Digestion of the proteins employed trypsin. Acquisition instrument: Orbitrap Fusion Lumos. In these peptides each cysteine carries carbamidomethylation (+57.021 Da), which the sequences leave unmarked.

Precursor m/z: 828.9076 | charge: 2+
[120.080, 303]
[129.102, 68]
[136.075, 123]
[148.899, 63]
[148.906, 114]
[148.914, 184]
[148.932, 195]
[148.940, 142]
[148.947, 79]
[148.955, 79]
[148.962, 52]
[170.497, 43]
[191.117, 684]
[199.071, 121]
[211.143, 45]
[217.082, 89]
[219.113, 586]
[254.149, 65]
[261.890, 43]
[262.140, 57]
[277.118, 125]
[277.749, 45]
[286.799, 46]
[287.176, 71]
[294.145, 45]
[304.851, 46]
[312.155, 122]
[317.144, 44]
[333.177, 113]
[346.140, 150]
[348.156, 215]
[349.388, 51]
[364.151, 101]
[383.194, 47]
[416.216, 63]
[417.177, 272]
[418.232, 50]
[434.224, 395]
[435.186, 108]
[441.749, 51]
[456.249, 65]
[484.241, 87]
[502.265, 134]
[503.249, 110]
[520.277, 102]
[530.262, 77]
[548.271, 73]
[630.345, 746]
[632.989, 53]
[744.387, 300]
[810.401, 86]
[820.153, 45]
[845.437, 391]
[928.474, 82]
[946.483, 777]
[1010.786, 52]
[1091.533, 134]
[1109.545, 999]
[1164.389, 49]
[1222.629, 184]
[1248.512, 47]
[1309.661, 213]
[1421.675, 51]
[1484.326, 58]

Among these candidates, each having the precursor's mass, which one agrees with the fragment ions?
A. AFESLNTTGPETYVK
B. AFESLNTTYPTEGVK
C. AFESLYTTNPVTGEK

C; AFESLYTTNPVTGEK.

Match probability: 0.99
Fragment assignments: 333.177 = y3; 434.224 = y4; 630.345 = y6; 744.387 = y7; 845.437 = y8; 946.483 = y9; 1109.545 = y10; 1222.629 = y11; 1309.661 = y12; 219.113 = b2; 348.156 = b3; 435.186 = b4; 548.271 = b5; 129.102 = y1-18; 416.216 = y4-18; 928.474 = y9-18; 1091.533 = y10-18; 1421.675 = y13-17; 417.177 = b4-18; 530.262 = b5-18; 191.117 = a2; 520.277 = a5; 199.071 = int. ES-18; 217.082 = int. ES; 277.118 = int. FE; 317.144 = int. TTN; 346.140 = int. FES-18; 364.151 = int. FES; 484.241 = int. PVTGE; 120.080 = immonium F; 136.075 = immonium Y